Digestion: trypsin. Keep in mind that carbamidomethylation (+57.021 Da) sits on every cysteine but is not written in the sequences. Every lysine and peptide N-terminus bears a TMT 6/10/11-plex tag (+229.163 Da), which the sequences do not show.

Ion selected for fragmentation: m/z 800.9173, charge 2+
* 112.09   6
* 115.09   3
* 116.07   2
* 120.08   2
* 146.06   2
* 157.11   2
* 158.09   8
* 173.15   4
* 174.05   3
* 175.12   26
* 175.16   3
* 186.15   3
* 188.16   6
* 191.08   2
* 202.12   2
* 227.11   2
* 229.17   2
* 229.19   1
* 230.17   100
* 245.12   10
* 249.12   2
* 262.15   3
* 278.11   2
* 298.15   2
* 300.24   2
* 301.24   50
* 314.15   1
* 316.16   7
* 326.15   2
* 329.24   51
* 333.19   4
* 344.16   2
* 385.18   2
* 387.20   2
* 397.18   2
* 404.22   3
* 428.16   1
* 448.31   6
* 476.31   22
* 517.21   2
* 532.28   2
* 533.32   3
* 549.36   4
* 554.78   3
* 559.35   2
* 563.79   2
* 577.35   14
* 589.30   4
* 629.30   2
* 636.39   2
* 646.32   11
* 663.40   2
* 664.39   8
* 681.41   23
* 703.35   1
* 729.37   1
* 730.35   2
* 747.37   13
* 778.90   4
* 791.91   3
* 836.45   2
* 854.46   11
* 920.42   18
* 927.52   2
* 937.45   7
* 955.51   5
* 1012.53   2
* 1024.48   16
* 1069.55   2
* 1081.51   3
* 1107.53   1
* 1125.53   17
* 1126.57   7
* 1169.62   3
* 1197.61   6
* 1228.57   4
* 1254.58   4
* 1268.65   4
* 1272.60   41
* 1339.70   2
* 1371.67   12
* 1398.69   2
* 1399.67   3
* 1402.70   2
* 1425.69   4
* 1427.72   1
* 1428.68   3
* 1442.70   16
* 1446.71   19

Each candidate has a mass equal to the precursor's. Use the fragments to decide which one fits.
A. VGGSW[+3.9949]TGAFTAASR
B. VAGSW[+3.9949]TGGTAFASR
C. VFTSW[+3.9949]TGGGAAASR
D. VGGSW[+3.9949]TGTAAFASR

The answer is C.

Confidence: 90%
Peaks accounted for:
mz,ion
112.09,imm. R-NH3
120.08,imm. F
157.11,y1-H2O
158.09,y1-NH3
175.12,y1
230.17,cleaved tag
245.12,y2-NH3
249.12,int FT
262.15,y2
278.11,int SW[+3.9949]
301.24,a1
316.16,y3-NH3
329.24,b1
333.19,y3
387.20,y4-NH3
404.22,y4
448.31,a2
476.31,b2
532.28,y6
549.36,a3
559.35,b3-H2O
577.35,b3
589.30,y7
629.30,y8-NH3
636.39,a4
646.32,y8
664.39,b4
729.37,y9-H2O
730.35,y9-NH3
747.37,y9
791.91,parent-H2O²⁺
836.45,b5-H2O
854.46,b5
920.42,y10-NH3
927.52,a6
937.45,y10
955.51,b6
1012.53,b7
1024.48,y11
1069.55,b8
1125.53,y12
1126.57,b9
1169.62,a10
1197.61,b10
1254.58,y13-H2O
1268.65,b11
1272.60,y13